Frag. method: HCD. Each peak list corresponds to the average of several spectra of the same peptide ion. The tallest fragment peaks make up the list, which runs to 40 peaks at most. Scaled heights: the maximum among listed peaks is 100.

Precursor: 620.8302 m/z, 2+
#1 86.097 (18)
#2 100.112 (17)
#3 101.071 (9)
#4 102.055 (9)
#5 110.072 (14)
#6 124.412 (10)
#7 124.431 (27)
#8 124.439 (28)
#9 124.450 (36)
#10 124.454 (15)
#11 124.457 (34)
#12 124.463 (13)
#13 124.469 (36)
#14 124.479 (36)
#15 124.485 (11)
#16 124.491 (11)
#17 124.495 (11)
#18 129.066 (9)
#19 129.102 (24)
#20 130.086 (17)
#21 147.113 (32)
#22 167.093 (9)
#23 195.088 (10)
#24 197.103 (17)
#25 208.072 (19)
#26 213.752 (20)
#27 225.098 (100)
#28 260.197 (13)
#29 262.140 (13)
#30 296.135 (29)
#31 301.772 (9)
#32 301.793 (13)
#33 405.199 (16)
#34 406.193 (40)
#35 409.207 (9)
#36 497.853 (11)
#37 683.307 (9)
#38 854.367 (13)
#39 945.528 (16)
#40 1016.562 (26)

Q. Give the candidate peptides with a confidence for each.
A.
* SHATAQEEI[Methyl]LK, secure

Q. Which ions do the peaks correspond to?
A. 86.097 = imm L/I; 101.071 = imm Q; 102.055 = imm E; 110.072 = imm H; 129.102 = y1-H2O; 130.086 = y1-NH3; 147.113 = y1; 197.103 = a2; 225.098 = b2; 260.197 = y2; 296.135 = b3; 854.367 = b8; 945.528 = y8; 1016.562 = y9

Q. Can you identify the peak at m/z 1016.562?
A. That's y9 at m/z 1016.562, in other words the last 9 residues (ATAQEEILK), charge 1+.

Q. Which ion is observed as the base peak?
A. The peak at m/z 225.098 comes from b2, that is, the first 2 residues (SH), charge 1+.